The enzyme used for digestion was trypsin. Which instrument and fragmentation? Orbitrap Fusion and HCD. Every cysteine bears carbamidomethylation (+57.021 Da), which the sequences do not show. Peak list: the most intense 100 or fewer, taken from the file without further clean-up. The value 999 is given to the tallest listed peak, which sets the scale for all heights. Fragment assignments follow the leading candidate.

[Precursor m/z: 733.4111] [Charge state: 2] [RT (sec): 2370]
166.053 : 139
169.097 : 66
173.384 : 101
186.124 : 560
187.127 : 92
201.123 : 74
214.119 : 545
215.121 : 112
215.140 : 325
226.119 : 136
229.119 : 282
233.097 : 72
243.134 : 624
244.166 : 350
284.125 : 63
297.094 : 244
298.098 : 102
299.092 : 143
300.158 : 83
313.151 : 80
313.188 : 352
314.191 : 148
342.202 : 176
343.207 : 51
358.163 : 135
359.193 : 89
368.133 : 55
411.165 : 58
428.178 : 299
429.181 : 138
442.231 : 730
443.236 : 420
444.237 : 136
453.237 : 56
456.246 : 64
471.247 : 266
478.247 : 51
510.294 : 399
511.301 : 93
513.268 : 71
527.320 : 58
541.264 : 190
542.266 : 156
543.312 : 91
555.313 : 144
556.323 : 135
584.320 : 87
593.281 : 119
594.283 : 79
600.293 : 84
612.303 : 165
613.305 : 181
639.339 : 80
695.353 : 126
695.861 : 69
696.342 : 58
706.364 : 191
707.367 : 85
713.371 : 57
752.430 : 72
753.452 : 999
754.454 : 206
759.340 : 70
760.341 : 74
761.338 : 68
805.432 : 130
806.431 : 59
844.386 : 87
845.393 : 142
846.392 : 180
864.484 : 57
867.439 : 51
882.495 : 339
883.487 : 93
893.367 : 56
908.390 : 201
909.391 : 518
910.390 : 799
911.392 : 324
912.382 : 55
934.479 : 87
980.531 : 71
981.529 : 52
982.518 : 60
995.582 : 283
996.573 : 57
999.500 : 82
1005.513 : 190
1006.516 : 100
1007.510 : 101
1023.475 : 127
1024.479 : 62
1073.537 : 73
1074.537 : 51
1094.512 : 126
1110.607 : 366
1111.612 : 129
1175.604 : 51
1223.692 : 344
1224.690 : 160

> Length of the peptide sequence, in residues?
Number of residues: 13.

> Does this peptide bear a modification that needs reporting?
None.

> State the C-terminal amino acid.
That is lysine (K).

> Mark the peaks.
753.452 y7, 243.134 b2, 510.294 int PIAID, 1110.607 y10, 244.166 y2, 1223.692 y11, 882.495 y8, 215.140 a2, 995.582 y9, 471.247 b4, 754.454 y7+i, 342.202 int LDL, 1224.690 y11+i, 358.163 int ELD, 1111.612 y10+i, 695.353 b6-18, 511.301 int PIAID+i, 543.312 y5, 359.193 y3, 300.158 int AID, 864.484 y8-18, 713.371 b6, 453.237 b4-18, 343.207 int LDL+i

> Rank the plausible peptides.
LELDLEPIAIDPK (0.99)

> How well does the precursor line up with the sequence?
The error is +0.1 ppm relative to the theoretical m/z of 733.4111.

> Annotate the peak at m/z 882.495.
The signal at m/z 882.495 corresponds to y8, namely the last 8 residues (EPIAIDPK), charge 1+.

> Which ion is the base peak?
The annotation at m/z 753.452 is y7, which stands for the last 7 residues (PIAIDPK), charge 1+.

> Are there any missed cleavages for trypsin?
None were missed.